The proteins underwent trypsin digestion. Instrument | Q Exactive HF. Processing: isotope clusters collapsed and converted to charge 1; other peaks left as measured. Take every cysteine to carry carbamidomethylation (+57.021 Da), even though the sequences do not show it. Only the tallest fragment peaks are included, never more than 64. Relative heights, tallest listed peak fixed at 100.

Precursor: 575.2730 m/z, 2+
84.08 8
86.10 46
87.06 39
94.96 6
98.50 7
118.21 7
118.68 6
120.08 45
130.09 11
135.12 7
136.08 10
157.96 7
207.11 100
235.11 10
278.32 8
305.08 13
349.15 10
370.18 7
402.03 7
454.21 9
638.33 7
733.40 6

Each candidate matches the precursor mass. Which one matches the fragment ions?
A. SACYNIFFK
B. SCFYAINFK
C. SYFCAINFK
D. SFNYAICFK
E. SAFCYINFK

(D)
Number of matched b and y ions: 0 for A, 0 for B, 0 for C, 4 for D and 0 for E.

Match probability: 0.98
Assigned peaks:
84.08,imm(K-NH3)
86.10,imm(L/I)
87.06,imm(N)
120.08,imm(F)
130.09,y1-NH3
136.08,imm(Y)
207.11,a2
235.11,b2
349.15,b3
454.21,y3
638.33,y5